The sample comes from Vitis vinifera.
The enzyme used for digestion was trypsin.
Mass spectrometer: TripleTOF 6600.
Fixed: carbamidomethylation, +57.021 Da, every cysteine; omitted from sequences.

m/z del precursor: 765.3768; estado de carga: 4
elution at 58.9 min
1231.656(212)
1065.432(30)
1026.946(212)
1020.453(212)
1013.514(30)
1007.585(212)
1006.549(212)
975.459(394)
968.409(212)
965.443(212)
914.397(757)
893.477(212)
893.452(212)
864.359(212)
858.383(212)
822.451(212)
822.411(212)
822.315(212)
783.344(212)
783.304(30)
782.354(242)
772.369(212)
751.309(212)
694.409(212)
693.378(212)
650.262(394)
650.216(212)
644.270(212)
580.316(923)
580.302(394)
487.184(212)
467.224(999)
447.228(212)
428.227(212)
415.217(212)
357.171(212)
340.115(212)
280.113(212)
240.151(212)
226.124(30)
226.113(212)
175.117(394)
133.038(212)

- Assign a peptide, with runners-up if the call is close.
  SHDFYITGESYAGHYVPQLAELIYER
Probability correct: 90%

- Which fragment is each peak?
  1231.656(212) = y10
1065.432(30) = unassigned
1026.946(212) = b18^2+
1020.453(212) = unassigned
1013.514(30) = unassigned
1007.585(212) = unassigned
1006.549(212) = y8
975.459(394) = unassigned
968.409(212) = unassigned
965.443(212) = unassigned
914.397(757) = b16^2+
893.477(212) = y7
893.452(212) = unassigned
864.359(212) = b7
858.383(212) = unassigned
822.451(212) = y6
822.411(212) = unassigned
822.315(212) = unassigned
783.344(212) = b14^2+
783.304(30) = unassigned
782.354(242) = unassigned
772.369(212) = unassigned
751.309(212) = unassigned
694.409(212) = unassigned
693.378(212) = y5
650.262(394) = b5
650.216(212) = unassigned
644.270(212) = unassigned
580.316(923) = unassigned
580.302(394) = y4
487.184(212) = b4
467.224(999) = y3
447.228(212) = y7^2+
428.227(212) = unassigned
415.217(212) = unassigned
357.171(212) = unassigned
340.115(212) = b3
280.113(212) = unassigned
240.151(212) = unassigned
226.124(30) = unassigned
226.113(212) = int(PQ)
175.117(394) = y1
133.038(212) = unassigned

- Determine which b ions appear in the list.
  b3, b4, b5, b7, b14, b16 and b18.